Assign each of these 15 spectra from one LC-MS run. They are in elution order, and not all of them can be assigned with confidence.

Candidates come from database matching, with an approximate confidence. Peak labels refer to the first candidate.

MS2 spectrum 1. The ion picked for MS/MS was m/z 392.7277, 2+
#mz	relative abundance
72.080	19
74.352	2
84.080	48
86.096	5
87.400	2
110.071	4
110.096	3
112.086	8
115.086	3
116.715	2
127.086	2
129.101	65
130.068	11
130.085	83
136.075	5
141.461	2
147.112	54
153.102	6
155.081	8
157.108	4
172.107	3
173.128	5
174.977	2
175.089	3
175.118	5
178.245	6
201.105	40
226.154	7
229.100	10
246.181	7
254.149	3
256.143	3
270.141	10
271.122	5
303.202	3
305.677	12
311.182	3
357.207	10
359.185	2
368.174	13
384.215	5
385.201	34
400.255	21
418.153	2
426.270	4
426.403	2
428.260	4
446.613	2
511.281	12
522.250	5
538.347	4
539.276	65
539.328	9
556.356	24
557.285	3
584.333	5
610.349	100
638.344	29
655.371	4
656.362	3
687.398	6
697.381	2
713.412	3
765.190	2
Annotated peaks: Imm-V at 72.08; Imm-K-NH3 at 84.08; Imm-R-NH3 at 112.09; int. PG-CO at 127.09; y1-H2O at 129.10; y1-NH3 at 130.09; y1 at 147.11; int. PG at 155.08; a2 at 201.11; b2 at 229.10; y2 at 246.18; int. PGV at 254.15; b5++ at 270.14; y3 at 303.20; int. RPG at 311.18; a3 at 357.21; b3-NH3 at 368.17; prec-NH3++ at 384.22; b3 at 385.20; y4 at 400.26; a5 at 511.28; b5-NH3 at 522.25; b5 at 539.28; y5-NH3 at 539.33; y5 at 556.36; a6 at 610.35; b6 at 638.34; y6 at 687.40
Peptide: (+26)-AMRPGVK
Estimated probability: 0.85
Modified residues: an acetaldehyde adduct on the N-terminus; Share of listed intensity explained: 83%

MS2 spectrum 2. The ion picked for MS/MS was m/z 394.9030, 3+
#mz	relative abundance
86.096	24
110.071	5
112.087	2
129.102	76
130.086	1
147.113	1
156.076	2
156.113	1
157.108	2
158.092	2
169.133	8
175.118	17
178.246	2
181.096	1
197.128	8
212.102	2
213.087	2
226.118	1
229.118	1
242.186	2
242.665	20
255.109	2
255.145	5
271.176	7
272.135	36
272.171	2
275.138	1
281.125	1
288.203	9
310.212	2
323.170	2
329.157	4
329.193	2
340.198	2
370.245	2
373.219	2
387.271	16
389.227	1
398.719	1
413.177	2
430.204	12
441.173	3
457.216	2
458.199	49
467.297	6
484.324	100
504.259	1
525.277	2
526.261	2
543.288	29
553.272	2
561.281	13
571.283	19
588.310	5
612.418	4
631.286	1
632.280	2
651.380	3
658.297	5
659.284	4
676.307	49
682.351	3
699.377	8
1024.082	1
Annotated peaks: Imm-L/I at 86.10; Imm-R-NH3 at 112.09; b3-H2O++ at 156.08; y1-H2O at 157.11; y1-NH3 at 158.09; int. PV-CO at 169.13; y1 at 175.12; int. PV at 197.13; int. LK at 242.19; y4++ at 242.67; b2-NH3 at 255.11; y2-NH3 at 271.18; b2 at 272.14; y2 at 288.20; int. PVI at 310.21; b3 at 329.16; y3-NH3 at 370.25; y3 at 387.27; prec-NH3+++ at 389.23; b7++ at 398.72; a4 at 430.20; b4-NH3 at 441.17; b4 at 458.20; y4-NH3 at 467.30; y4 at 484.32; a5 at 543.29; b5-H2O at 553.27; b5 at 571.28; y5 at 612.42; b6-NH3 at 682.35; b6 at 699.38
Peptide: RN(deam)GELKPVIR
Estimated probability: 0.90
Modified residues: deamidation on N2; Molecular formula: C51H91N17O15; Share of listed intensity explained: 66%; Protein match: Pyrophosphate--fructose 6-phosphate 1-phosphotransferase (pfp, A0A2M8TLD3); Position in protein: 483-492

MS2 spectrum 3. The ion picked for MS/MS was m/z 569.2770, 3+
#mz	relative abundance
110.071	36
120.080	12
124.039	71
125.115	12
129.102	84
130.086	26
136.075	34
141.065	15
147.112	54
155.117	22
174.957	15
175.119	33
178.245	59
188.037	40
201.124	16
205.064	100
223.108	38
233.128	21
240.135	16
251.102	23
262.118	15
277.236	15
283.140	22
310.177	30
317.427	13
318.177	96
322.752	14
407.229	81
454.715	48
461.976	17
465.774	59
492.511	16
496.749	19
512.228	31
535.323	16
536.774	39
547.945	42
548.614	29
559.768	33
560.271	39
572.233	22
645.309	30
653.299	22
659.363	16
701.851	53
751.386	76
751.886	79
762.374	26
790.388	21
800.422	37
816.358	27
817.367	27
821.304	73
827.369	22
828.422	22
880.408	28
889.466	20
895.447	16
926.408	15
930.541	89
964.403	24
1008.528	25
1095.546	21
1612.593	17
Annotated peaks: Imm-H at 110.07; y1-H2O at 129.10; y1-NH3 at 130.09; Imm-Y at 136.08; b2-CH4SO at 141.07; y1 at 147.11; b2 at 205.06; b3-CH4SO at 240.14; int. PGQ at 283.14; y2 at 310.18; y3 at 407.23; y8++ at 465.77; y4 at 535.32; prec-CH4SO+++ at 547.95; int. VLC(cys)H at 572.23; y10++ at 645.31; y11++ at 701.85; y12++ at 751.39; y12++ 13C at 751.89; y8 at 930.54
Peptide: GM(ox)VLC(cys)HPGQIKPYK
Estimated probability: 0.85
Modified residues: oxidation on M2 and cysteinylation on C5; Molecular formula: C74H120N20O20S3; Share of listed intensity explained: 44%; Protein match: Elongation factor Tu (tuf, A0A2G9IHV0); Position in protein: 291-304

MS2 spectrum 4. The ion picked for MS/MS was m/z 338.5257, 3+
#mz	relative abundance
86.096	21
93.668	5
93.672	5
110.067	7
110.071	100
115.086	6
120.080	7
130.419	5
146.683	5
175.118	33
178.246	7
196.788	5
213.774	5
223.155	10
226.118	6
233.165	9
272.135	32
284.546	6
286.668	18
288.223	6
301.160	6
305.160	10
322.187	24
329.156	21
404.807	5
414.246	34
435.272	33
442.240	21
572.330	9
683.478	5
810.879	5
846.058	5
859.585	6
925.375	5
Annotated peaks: Imm-L/I at 86.10; Imm-H at 110.07; Imm-F at 120.08; y1 at 175.12; b2 at 272.14; y4++ at 286.67; a3 at 301.16; y2-NH3 at 305.16; y2 at 322.19; b3 at 329.16; a4 at 414.25; y3 at 435.27; b4 at 442.24; y4 at 572.33
Peptide: RN(deam)GIHIFR
Estimated probability: 0.99
Modified residues: deamidation on N2; Molecular formula: C45H72N16O11; Share of listed intensity explained: 76%; Protein match: Lipoyl synthase (lipA, A0A2M8TQ23); Position in protein: 63-70

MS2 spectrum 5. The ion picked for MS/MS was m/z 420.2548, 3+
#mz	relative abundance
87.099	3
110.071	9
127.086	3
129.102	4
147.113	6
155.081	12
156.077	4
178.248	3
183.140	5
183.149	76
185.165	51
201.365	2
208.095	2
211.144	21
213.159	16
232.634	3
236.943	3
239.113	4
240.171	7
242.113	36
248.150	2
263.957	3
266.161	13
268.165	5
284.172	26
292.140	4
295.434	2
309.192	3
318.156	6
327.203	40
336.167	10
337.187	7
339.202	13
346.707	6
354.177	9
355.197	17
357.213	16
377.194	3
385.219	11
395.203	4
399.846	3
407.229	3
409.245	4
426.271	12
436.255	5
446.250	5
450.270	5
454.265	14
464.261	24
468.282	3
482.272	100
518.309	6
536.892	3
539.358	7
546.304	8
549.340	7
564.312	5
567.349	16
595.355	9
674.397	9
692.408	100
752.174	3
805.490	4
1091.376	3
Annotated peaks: Imm-H at 110.07; int. GP-CO at 127.09; y1-H2O at 129.10; y1 at 147.11; int. GP at 155.08; int. PI-CO at 183.15; a2 at 185.17; int. PI at 211.14; b2 at 213.16; y4-H2O++ at 232.63; int. TH at 239.11; int. SGP at 242.11; y2-H2O at 266.16; int. GPI at 268.17; y2 at 284.17; int. PTH-H2O at 318.16; int. PTH at 336.17; b4-H2O at 339.20; y6++ at 346.71; int. SGPI at 355.20; b4 at 357.21; y3 at 385.22; int. PLPT at 409.25; a5 at 426.27; b5-H2O at 436.26; b5 at 454.27; y4-H2O at 464.26; y4 at 482.27; a6 at 539.36; int. PLPTH at 546.30; b6-H2O at 549.34; b6 at 567.35; y5 at 595.36; y6-H2O at 674.40; y6 at 692.41; y7 at 805.49
Peptide: IVSGPIPLPTHK
Estimated probability: 0.99
Modified residues: none; Molecular formula: C59H99N15O15; Share of listed intensity explained: 82%; Protein match: Small ribosomal subunit protein uS10 (rpsJ, A0A0H5B636); Position in protein: 34-45

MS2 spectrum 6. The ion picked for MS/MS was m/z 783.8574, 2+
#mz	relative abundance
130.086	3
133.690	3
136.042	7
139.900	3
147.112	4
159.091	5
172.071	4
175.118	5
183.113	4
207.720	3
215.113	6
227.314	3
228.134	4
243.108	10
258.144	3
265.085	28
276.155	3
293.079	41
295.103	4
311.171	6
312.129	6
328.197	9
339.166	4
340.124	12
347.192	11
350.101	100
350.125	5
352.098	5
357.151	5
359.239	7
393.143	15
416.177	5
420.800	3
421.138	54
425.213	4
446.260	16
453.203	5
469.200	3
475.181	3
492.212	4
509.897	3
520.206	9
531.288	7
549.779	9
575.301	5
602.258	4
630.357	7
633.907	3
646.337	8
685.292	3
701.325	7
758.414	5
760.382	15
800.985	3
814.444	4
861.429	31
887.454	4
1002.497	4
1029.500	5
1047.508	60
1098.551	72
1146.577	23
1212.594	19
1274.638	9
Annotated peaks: y1-NH3 at 130.09; a1 at 136.04; y1 at 147.11; Imm-W at 159.09; int. GAV at 228.13; y2-H2O at 258.14; a2 at 265.09; y2 at 276.16; b2 at 293.08; y3 at 347.19; b3 at 350.10; a4 at 393.14; int. TNAE at 416.18; b4 at 421.14; y4 at 446.26; a5 at 492.21; b5 at 520.21; y5 at 575.30; y6 at 646.34; y7 at 760.38; y8 at 861.43; y9-H2O at 1029.50; y9 at 1047.51; y10 at 1146.58; y12 at 1274.64
Peptide: M(diox)EGAVWTNAEVAEK
Estimated probability: 0.85
Modified residues: dioxidation on M1; Molecular formula: C66H103N17O25S; Share of listed intensity explained: 63%

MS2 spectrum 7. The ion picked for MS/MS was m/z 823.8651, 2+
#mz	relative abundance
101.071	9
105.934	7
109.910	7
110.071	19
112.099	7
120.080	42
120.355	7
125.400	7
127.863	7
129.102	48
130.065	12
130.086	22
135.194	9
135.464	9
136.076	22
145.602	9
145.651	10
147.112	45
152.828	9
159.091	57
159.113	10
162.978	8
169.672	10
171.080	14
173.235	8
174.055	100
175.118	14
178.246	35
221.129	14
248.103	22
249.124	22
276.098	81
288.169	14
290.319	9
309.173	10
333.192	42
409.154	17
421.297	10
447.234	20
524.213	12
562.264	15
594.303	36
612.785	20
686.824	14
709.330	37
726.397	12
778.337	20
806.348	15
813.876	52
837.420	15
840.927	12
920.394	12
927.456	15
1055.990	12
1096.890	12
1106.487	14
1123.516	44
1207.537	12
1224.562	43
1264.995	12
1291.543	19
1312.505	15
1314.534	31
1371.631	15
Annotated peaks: Imm-F at 120.08; y1-H2O at 129.10; y1-NH3 at 130.09; y1 at 147.11; Imm-W at 159.09; int. FT-CO at 221.13; a2 at 248.10; int. FT at 249.12; b2 at 276.10; y2 at 333.19; y3 at 447.23; b4 at 524.21; y9++ at 562.26; y4 at 594.30; y10++ at 612.79; y5 at 709.33; y6 at 837.42; b8-H2O at 920.39; y9-NH3 at 1106.49; y9 at 1123.52; y10-NH3 at 1207.54; y10 at 1224.56; b11 at 1314.53; y11 at 1371.63
Peptide: GW(diox)FTGNDKDFNWK
Estimated probability: 0.90
Modified residues: dioxidation on W2; Molecular formula: C76H99N19O23; Share of listed intensity explained: 54%

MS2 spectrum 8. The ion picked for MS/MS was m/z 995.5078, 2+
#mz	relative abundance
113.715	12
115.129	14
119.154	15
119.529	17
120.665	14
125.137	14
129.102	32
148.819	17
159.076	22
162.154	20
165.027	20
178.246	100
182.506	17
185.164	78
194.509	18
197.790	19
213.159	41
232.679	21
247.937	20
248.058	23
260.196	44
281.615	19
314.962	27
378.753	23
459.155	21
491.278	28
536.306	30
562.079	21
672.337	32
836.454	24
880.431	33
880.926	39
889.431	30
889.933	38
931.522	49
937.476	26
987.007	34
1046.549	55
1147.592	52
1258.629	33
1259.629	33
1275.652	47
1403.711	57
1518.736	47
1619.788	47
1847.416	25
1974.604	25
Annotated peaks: y1-H2O at 129.10; int. GT at 159.08; a2 at 185.16; b2 at 213.16; y2 at 260.20; y4 at 536.31; y17-H2O++ at 880.43; y17-NH3++ at 880.93; y17++ at 889.43; y17++ 13C at 889.93; y8 at 931.52; y9 at 1046.55; y10 at 1147.59; y11-NH3 at 1258.63; y11-NH3 13C at 1259.63; y11 at 1275.65; y13 at 1403.71; y14 at 1518.74; y15 at 1619.79
Peptide: VLGTTDGAQTDLD(-h2o)GKFELK
Estimated probability: 0.65

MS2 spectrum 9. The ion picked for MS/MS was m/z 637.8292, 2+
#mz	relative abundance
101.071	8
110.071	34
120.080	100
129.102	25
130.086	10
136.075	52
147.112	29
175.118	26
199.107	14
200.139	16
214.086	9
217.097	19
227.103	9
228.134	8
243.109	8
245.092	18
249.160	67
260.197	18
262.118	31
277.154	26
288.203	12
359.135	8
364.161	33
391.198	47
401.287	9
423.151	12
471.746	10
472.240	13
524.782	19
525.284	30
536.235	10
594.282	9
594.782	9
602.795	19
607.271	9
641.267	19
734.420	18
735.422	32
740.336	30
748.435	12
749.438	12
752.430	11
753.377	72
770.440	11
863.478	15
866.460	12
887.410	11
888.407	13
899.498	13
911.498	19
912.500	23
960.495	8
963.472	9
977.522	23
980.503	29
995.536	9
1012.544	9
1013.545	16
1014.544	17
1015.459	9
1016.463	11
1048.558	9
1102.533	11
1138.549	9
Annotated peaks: Imm-Q at 101.07; Imm-H at 110.07; Imm-F at 120.08; y1-H2O at 129.10; y1-NH3 at 130.09; Imm-Y at 136.08; y1 at 147.11; a2 at 199.11; b2 at 227.10; y2 at 260.20; b3 at 364.16; y8++ at 524.78; b5 at 641.27; b6 at 740.34; y6 at 748.44; b7 at 887.41; b7 13C at 888.41; y7 at 911.50; b8 at 1015.46; y8 at 1048.56
Peptide: (+26)-EAHYNVFQLK
Estimated probability: 0.85
Modified residues: an acetaldehyde adduct on the N-terminus; Share of listed intensity explained: 37%

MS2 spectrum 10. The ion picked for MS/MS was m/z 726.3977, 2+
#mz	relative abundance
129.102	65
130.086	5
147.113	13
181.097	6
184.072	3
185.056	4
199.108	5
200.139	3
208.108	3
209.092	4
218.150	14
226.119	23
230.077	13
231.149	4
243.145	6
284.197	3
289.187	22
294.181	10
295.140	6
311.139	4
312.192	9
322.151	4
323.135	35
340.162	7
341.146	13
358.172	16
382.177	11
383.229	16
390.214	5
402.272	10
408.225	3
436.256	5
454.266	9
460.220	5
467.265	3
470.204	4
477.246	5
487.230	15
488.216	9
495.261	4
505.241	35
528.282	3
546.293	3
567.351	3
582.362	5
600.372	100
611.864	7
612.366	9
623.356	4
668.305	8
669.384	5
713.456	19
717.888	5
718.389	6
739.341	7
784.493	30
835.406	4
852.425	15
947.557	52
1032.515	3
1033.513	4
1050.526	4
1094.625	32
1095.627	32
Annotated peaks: y1-H2O at 129.10; y1-NH3 at 130.09; y1 at 147.11; int. PT-H2O at 181.10; int. PT at 199.11; y2-H2O at 200.14; y2 at 218.15; b2 at 230.08; y3 at 289.19; int. IPT-H2O at 294.18; int. FY at 311.14; int. IPT at 312.19; b3-H2O at 340.16; b3-NH3 at 341.15; b3 at 358.17; int. FYA at 382.18; int. AIPT at 383.23; y4 at 402.27; int. PTIAA at 454.27; a4 at 477.25; b4-H2O at 487.23; b4-NH3 at 488.22; int. FYAI at 495.26; b4 at 505.24; y6-H2O at 582.36; y6 at 600.37; y11++ at 611.86; y11++ 13C at 612.37; b5 at 668.31; y12++ at 669.38; y7 at 713.46; prec-NH3++ at 717.89; prec-NH3++ 13C at 718.39; b6 at 739.34; y8 at 784.49; b7-NH3 at 835.41; b7 at 852.43; y9 at 947.56; b9-H2O at 1032.52; b9-H2O 13C at 1033.51; b9 at 1050.53; y10 at 1094.63; y10 13C at 1095.63
Peptide: NN(deam)KFYAIPTIAAK
Estimated probability: 0.85
Competing matches: N(deam)NKFYAIPTIAAK 0.10
Same sequence; the site is what is uncertain.
Modified residues: deamidation on N2; Molecular formula: C68H106N16O19; Share of listed intensity explained: 83%

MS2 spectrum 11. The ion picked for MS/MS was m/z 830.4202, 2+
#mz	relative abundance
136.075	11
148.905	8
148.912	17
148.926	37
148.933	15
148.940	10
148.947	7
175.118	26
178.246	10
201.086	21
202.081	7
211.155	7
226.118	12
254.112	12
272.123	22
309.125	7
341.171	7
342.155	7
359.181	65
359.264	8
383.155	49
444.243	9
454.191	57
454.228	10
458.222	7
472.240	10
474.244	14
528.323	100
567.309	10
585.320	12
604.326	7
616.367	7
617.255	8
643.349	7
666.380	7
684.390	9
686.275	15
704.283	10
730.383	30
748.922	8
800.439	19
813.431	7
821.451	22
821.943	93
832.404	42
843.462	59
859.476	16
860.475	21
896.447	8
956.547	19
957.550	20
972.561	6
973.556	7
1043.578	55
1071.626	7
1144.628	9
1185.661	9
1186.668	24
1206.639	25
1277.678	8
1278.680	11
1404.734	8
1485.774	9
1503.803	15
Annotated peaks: Imm-Y at 136.08; y1 at 175.12; b2 at 201.09; int. PQ at 226.12; b3-H2O at 254.11; b3 at 272.12; b4 at 383.16; b5 at 454.19; y4 at 528.32; b6 at 617.26; y5 at 643.35; b7-H2O at 686.28; b7 at 704.28; y6 at 730.38; y7 at 843.46; y8 at 956.55; y8 13C at 957.55; y9 at 1043.58; y10 at 1206.64; y11 at 1277.68; y11 13C at 1278.68
Peptide: EAAE(-h2o)AYSILSDPQKR
Estimated probability: 0.90
Modified residues: dehydration on E4; Molecular formula: C72H114N20O25; Share of listed intensity explained: 47%; Protein match: Chaperone protein DnaJ (dnaJ, A0A3R7XKN5); Position in protein: 49-63

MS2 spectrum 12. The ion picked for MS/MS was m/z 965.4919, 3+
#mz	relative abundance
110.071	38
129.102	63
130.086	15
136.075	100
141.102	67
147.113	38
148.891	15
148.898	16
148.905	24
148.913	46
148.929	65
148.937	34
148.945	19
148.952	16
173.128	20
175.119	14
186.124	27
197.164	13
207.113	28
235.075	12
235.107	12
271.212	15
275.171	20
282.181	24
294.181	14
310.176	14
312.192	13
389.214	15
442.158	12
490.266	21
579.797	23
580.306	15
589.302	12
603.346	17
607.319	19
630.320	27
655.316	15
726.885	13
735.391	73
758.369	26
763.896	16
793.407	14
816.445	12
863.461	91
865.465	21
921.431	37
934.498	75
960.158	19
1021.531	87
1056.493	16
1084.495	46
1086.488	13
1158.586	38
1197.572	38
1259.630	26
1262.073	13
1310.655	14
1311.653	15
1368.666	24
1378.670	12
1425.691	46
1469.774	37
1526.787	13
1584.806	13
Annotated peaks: Imm-H at 110.07; y1-H2O at 129.10; y1-NH3 at 130.09; Imm-Y at 136.08; b2-H2O++ at 141.10; y1 at 147.11; a2 at 271.21; y3 at 275.17; b2-NH3 at 282.18; int. PLT-H2O at 294.18; int. PLT at 312.19; y4 at 389.21; y5 at 490.27; y11++ at 579.80; int. PYLTN at 589.30; y6 at 603.35; int. PLTHSA at 607.32; y12++ at 630.32; y14++ at 735.39; b6 at 758.37; y8 at 863.46; b7 at 921.43; y9 at 934.50; y10 at 1021.53; a8 at 1056.49; b8 at 1084.50; y11 at 1158.59; b9 at 1197.57; y12 at 1259.63; b10 at 1310.66; b10 13C at 1311.65; b11 at 1425.69; y14 at 1469.77; y15 at 1584.81
Peptide: K(cam)IESNEYYLIDPLTHSAPYLTNGAK
Estimated probability: 0.80
Competing matches: (cam)-KIESNEYYLIDPLTHSAPYLTNGAK 0.10
Same sequence; the site is what is uncertain.

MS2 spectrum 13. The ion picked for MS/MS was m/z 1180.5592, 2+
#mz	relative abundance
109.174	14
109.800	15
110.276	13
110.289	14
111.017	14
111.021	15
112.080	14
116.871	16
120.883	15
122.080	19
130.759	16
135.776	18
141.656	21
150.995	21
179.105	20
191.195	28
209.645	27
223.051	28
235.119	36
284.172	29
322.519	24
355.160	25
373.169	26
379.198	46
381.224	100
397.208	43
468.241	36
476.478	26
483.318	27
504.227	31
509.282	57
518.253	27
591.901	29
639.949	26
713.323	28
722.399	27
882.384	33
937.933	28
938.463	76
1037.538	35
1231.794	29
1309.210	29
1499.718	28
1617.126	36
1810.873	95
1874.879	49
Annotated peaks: y2 at 284.17; y3 at 381.22; b4-H2O at 397.21; b5-H2O at 468.24; int. MWVS at 504.23; y5 at 509.28; y7 at 722.40; y16++ at 937.93; y9 at 938.46; y10 at 1037.54
Peptide: EALTAPM(ox)FQ(deam)MWVSENVGAPHK
Estimated probability: 0.85
Modified residues: oxidation on M7 and deamidation on Q9; Molecular formula: C105H158N26O32S2; Share of listed intensity explained: 33%

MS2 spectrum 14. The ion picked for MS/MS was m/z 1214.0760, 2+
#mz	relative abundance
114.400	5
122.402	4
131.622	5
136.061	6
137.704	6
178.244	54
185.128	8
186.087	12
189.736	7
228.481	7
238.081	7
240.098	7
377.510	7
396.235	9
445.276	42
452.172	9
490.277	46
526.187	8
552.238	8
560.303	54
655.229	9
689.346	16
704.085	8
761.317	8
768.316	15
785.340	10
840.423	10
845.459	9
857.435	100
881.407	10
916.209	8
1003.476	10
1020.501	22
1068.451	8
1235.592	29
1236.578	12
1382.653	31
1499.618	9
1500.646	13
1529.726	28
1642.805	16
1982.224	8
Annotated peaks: b2 at 186.09; b3-NH3 at 240.10; y4 at 445.28; b6-NH3 at 526.19; y5 at 560.30; b7-NH3 at 655.23; y6 at 689.35; b8-NH3 at 768.32; b8 at 785.34; y8 at 857.44; b9-NH3 at 881.41; y9-NH3 at 1003.48; y9 at 1020.50; y11 at 1235.59; y12 at 1382.65; y13 at 1529.73; y14 at 1642.81
Peptide: ANAGNDELLFFTNYPAEN(deam)GQLK
Estimated probability: 0.90
Modified residues: deamidation on N18; Molecular formula: C108H159N27O37; Share of listed intensity explained: 60%; Protein match: Uncharacterized protein (CUB97_09340, A0A2M8MB08); Position in protein: 602-623

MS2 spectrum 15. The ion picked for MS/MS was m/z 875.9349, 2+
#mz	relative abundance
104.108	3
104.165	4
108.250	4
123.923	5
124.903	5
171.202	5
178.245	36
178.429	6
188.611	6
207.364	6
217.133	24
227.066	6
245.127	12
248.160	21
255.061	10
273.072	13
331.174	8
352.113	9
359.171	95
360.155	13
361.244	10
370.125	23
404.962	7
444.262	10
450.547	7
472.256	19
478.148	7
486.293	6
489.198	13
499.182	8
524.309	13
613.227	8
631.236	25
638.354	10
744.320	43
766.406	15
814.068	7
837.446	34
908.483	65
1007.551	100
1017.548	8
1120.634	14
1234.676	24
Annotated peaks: int. PF-CO at 217.13; int. PF at 245.13; y2 at 248.16; b2-H2O at 255.06; b2 at 273.07; b3-H2O at 352.11; int. PFN at 359.17; int. DPF at 360.16; y3 at 361.24; b3 at 370.13; int. PFNI at 472.26; b4-H2O at 499.18; y4 at 524.31; b5-H2O at 613.23; b5 at 631.24; y5 at 638.35; b6 at 744.32; y6 at 766.41; y7 at 837.45; y8 at 908.48; y9 at 1007.55; y10 at 1120.63; y11 at 1234.68
Peptide: (ac)-DDPFNIVAAQNYITK
Estimated probability: 0.85
Modified residues: acetylation on the N-terminus; Molecular formula: C79H119N19O26; Share of listed intensity explained: 79%

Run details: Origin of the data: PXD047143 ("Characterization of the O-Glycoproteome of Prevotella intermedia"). Species sampled: Prevotella intermedia ATCC 25611 = DSM 20706. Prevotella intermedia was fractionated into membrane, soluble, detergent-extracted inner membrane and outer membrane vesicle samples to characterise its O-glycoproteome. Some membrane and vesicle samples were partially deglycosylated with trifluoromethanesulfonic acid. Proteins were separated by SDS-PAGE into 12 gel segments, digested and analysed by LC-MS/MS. Sample conditions: strain: ATCC 25611. The sample was digested using trypsin. Acquisition instrument: Orbitrap Fusion Lumos.